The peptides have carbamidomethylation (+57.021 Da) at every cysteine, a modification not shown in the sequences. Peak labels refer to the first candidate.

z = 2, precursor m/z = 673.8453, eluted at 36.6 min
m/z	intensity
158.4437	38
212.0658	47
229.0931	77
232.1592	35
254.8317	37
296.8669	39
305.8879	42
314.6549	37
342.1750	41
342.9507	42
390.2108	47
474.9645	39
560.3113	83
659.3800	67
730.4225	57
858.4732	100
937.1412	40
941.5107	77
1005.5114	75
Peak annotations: 212.0658 = b2-NH3 | 229.0931 = b2 | 342.1750 = b3 | 390.2108 = y4 | 560.3113 = y6 | 659.3800 = y7 | 730.4225 = y8 | 858.4732 = y9 | 941.5107 = y10-CH4SO | 1005.5114 = y10
ID: NNLM[+15.9949]QAVAVASGR (99%)
Mods: oxidation on M4
Molecular formula: C54H95N19O19S
Theoretical neutral mass: 1345.6772 Da
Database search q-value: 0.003
Observed mass: 1345.676 Da
Order not shown by the fragments: A8-V9, A10-R13

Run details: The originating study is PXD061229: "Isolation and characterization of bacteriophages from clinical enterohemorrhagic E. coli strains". Conditions of this sample: organism: Escherichia phage; strain: phi296; material: CsCl-purified phage particles; shiga toxin gene: absent. The digestion used trypsin. MS/MS on Orbitrap Fusion Lumos, fragmentation by HCD.